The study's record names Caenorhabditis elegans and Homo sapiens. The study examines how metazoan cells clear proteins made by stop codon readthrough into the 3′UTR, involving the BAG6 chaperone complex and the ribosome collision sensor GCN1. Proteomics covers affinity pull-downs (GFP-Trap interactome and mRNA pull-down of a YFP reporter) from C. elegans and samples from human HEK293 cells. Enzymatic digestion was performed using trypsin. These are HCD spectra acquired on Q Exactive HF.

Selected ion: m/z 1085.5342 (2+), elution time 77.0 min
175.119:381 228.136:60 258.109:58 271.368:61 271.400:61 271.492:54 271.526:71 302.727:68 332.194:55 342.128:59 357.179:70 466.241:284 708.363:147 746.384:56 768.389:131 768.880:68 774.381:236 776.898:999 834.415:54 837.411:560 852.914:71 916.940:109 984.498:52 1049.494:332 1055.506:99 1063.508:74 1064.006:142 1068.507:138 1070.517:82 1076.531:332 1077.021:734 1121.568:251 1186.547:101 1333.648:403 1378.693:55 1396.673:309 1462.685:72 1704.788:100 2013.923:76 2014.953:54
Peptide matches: {"SSTNLDRPLHPDEIEQYR": "99%"}
Chemical formula: C92H144N28O33 | Error: +4.0 ppm | Explained intensity: 82% | Bonds covered: 10 of 17 | Observed mass: 2169.054 Da | Order not fixed by the main ion series: S1-L5, P8-L9, P11-D12, I14-E15
Peak identities: {"y1": 175.119, "int(NL)": 228.136, "b3-H2O": 258.109, "int(PDE)": 342.128, "y3": 466.241, "y5": 708.363, "a7": 746.384, "y12-NH3^2": 768.389, "b7": 774.381, "y12^2": 776.898, "y13^2": 834.415, "y6": 837.411, "b15^2": 852.914, "b16^2": 916.940, "b9": 984.498, "y8": 1049.494, "prec-H2O^2": 1076.531, "prec-NH3^2": 1077.021, "b10": 1121.568, "y9": 1186.547, "b12": 1333.648, "y11-H2O": 1378.693, "y11": 1396.673, "b13": 1462.685}